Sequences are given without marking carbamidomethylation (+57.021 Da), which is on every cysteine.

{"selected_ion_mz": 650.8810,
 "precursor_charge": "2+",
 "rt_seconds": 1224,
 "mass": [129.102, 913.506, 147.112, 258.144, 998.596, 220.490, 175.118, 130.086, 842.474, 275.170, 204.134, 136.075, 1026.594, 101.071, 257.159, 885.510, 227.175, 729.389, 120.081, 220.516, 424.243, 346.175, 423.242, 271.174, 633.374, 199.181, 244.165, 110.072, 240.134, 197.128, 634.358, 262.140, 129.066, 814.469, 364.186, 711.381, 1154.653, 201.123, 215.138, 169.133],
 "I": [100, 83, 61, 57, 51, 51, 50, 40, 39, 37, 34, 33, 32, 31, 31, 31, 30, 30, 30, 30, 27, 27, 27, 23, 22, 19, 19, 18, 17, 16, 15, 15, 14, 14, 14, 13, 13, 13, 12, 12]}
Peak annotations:
  147.112 y1
  275.170 y2
  729.389 b6
  842.474 b7
  913.506 b8
  1026.594 b9
  1154.653 b10
  129.102 y1-H2O
  130.086 y1-NH3
  257.159 y2-H2O
  258.144 y2-NH3
  885.510 y8-H2O
  998.596 y9-H2O
  711.381 b6-H2O
  101.071 a1
  197.128 internal TL-H2O
  215.138 internal TL
Candidate: QRLETTLALQK (0.98)
Mods: none
Cleavages seen: 5 of 10
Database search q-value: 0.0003
Order not shown by the fragments: Q1-T6

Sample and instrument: The protease here was trypsin. The peptide ions were fragmented by HCD; the mass spectrometer was Q Exactive HF.